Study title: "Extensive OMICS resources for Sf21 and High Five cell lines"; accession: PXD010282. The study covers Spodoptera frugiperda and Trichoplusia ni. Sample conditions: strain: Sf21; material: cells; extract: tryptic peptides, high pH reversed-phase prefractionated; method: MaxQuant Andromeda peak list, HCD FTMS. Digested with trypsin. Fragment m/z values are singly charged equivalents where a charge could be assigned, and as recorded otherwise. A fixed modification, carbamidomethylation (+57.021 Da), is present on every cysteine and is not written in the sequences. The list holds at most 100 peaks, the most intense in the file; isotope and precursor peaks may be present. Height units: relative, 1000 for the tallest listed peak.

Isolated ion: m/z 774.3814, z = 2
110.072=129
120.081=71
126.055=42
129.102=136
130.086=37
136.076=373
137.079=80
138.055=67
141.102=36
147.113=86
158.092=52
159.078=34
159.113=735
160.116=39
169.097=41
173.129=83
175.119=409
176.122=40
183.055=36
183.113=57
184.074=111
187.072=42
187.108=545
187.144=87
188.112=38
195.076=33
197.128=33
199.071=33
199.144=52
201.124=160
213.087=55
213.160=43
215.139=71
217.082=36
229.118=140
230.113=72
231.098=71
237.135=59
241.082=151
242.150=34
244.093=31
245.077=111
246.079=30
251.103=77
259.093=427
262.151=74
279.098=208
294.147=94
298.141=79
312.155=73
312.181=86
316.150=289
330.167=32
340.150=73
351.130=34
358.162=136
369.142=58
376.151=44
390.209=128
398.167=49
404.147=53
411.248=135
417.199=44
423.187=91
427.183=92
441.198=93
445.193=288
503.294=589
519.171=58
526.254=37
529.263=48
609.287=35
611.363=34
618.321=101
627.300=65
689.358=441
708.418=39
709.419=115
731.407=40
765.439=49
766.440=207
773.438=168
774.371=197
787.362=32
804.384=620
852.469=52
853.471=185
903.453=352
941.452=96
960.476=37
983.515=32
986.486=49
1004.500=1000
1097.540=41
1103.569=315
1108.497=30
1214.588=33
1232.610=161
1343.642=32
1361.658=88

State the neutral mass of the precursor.
1546.748 Da, from (m/z − 1.00728) × 2.

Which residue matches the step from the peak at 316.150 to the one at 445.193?
The gap equals 129.043 and corresponds to glutamate (E), which has a residue mass of 129.043.

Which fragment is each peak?
  175.119 y1 +R
  262.151 y2 +S
  390.209 y4 +GA
  503.294 y5 +L
  618.321 y6 +D
  689.358 y7 +A
  804.384 y8 +D
  903.453 y9 +V
  1004.500 y10 +T
  1103.569 y11 +V
  1232.610 y12 +E
  1361.658 y13 +E
  187.108 b2 +SV
  316.150 b3 +E
  445.193 b4 +E
  158.092 y1-NH3
  787.362 y8-NH3
  986.486 y10-H2O
  1343.642 y13-H2O
  169.097 b2-H2O
  298.141 b3-H2O
  427.183 b4-H2O
  526.254 b5-H2O
  627.300 b6-H2O
  159.113 a2
  417.199 a4
  159.078 AS internal
  173.129 VT-CO internal
  183.113 VT-H2O internal
  187.072 DA internal
  201.124 VT internal
  229.118 VE internal
  231.098 EE-CO internal
  241.082 EE-H2O internal
  242.150 LGA internal
  259.093 EE internal
  312.155 EVT-H2O internal
  330.167 EVT internal
  340.150 VEE-H2O internal
  358.162 VEE internal
  160.116 a2 isotope
  176.122 y1 isotope
  188.112 b2 isotope

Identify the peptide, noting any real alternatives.
SVEEVTVDADLGASR [99%]

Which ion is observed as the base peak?
m/z 1004.500 represents y10, namely the last 10 residues (TVDADLGASR), charge 1+.

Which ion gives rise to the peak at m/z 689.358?
You are looking at y7 at m/z 689.358, which corresponds to the last 7 residues (ADLGASR), charge 1+.

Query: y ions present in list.
y1, y2, y4, y5, y6, y7, y8, y9, y10, y11, y12 and y13.

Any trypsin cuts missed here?
No.